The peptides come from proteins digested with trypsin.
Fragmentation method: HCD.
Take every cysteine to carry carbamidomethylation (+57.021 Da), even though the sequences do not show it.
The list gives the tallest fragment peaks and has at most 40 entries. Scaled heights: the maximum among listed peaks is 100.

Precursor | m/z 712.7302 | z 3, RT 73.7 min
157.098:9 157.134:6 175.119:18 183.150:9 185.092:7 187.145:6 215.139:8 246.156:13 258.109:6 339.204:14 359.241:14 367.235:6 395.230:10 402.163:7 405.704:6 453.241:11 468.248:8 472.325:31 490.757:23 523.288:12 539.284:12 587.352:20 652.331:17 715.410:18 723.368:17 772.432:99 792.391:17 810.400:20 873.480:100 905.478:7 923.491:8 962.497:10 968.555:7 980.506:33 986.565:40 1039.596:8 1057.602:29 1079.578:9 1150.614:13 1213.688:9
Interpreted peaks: 175.119: y1; 246.156: y2; 359.241: y3; 472.325: y4; 587.352: y5; 715.410: y6; 772.432: y7; 873.480: y8; 986.565: y9; 1057.602: y10; 1213.688: y12; 185.092: b2; 395.230: b4; 523.288: b5; 652.331: b6; 723.368: b7; 810.400: b8; 923.491: b9; 980.506: b10; 1079.578: b11; 1150.614: b12; 968.555: y9-H2O; 1039.596: y10-H2O; 792.391: b8-H2O; 905.478: b9-H2O; 962.497: b10-H2O; 157.098: a2; 367.235: a4; 187.145: internal-LT-CO; 215.139: internal-LT; 258.109: internal-QE; 339.204: internal-PIQ; 402.163: internal-TGQD; 468.248: internal-PIQE; 539.284: internal-PIQEA
Proposed sequence: PSPIQEASIGVALTGQDILAR
Estimated confidence: high
Mods: none | Formula: C93H158N26O31 | Error: +4.7 ppm | Explained intensity: 92% | Order not fixed by the main ion series: P1-S2, P3-I4